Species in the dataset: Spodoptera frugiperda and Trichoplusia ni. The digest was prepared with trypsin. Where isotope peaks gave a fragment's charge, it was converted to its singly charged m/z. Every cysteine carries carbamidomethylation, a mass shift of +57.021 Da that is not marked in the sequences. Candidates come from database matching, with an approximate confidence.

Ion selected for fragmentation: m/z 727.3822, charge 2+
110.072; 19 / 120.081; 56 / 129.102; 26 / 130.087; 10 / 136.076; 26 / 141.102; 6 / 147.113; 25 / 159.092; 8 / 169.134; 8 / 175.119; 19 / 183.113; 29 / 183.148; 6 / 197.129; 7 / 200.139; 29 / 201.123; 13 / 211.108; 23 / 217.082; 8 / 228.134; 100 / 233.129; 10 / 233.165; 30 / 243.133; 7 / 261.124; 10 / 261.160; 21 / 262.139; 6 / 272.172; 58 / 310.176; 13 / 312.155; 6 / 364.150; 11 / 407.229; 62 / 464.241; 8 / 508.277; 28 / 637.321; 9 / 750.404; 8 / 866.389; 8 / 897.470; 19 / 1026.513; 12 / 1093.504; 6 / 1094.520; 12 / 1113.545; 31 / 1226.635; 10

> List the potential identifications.
LNISEFLETPYK [0.99]

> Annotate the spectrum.
120.08 is immonium F; 129.10 is y1-H2O; 130.09 is y1-NH3; 136.08 is immonium Y; 147.11 is y1; 183.11 is int(IS-H2O); 200.14 is a2; 201.12 is int(IS); 211.11 is b2-NH3; 217.08 is int(SE); 228.13 is b2; 233.13 is int(PY-CO); 233.17 is int(FL-CO); 243.13 is int(LE); 261.12 is int(PY); 261.16 is int(FL); 310.18 is y2; 364.15 is int(SEF); 407.23 is y3; 508.28 is y4; 637.32 is y5; 750.40 is y6; 897.47 is y7; 1026.51 is y8; 1113.55 is y9; 1226.64 is y10

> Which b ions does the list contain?
b2.